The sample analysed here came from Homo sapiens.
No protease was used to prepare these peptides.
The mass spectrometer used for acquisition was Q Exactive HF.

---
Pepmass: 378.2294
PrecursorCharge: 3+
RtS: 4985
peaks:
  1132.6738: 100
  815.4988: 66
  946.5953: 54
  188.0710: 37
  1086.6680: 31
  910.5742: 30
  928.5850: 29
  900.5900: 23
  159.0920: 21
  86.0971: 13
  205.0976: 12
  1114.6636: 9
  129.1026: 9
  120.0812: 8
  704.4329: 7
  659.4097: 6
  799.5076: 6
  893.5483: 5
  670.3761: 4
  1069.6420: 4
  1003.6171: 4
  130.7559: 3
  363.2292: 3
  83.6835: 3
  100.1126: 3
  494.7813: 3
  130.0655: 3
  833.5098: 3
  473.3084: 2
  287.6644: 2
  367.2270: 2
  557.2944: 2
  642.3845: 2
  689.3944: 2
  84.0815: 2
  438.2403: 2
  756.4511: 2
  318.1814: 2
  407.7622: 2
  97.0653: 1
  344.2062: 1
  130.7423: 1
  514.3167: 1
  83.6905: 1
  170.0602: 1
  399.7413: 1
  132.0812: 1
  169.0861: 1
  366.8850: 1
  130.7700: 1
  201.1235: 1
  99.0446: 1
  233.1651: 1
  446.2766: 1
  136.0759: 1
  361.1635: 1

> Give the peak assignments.
84.0815 is Imm-K-NH3, 86.0971 is Imm-L/I, 120.0812 is Imm-F, 159.0920 is Imm-W, 205.0976 is y(1), 287.6644 is b(4) 2+, 318.1814 is y(2), 344.2062 is b(5) 2+, 399.7413 is b(6)-NH3 2+, 446.2766 is y(3), 557.2944 is b(4)-NH3, 670.3761 is b(5)-NH3, 815.4988 is b(6), 900.5900 is a(7), 910.5742 is b(7)-H2O, 928.5850 is b(7), 1132.6738 is parent

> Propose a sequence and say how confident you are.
{"RRFNIKLW": "confident"}